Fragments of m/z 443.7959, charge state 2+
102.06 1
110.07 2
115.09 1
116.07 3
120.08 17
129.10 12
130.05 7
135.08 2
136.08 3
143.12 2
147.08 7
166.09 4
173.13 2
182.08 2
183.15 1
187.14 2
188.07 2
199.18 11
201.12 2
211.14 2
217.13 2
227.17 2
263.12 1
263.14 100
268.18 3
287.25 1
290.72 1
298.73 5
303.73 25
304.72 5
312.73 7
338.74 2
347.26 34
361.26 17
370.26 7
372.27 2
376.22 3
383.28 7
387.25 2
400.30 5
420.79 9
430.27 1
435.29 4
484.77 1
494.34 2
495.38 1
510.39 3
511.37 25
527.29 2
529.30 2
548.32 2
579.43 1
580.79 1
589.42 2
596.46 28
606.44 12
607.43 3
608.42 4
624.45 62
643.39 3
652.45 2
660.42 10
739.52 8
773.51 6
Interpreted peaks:
166.09  y1
263.14  y2
376.22  y3
660.42  y5
773.51  y6
387.25  y6++
227.17  b2
383.28  b3
511.37  b4
624.45  b5
312.73  b5++
361.26  b6++
643.39  y5-NH3
494.34  b4-NH3
606.44  b5-H2O
303.73  b5-H2O++
199.18  a2
596.46  a5
435.29  parent-NH3++
183.15  int(LP-CO)
211.14  int(LP)
120.08  imm(F)
Proposed sequence: LIRKLPF (85%); else LLRKLPF (10%)
The sequence fits with Ile and with Leu.
Mass error: -3.1 ppm | Matched intensity: 69% | Cleavages seen: 6 of 6 | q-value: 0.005

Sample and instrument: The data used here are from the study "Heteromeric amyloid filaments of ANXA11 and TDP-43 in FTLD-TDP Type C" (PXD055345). The sample material stems from Homo sapiens. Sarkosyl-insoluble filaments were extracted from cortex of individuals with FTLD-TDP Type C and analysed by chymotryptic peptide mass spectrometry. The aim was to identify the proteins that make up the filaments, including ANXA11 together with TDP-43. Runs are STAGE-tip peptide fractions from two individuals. Sample details: material: prefrontal cortex, sarkosyl-insoluble filament extract; clinical group: FTLD-TDP type C; extract: sarkosyl-insoluble, chymotrypsin digest; fraction: 5. Proteins were subjected to digestion with chymotrypsin. Instrument = Q Exactive Plus; fragmentation = HCD.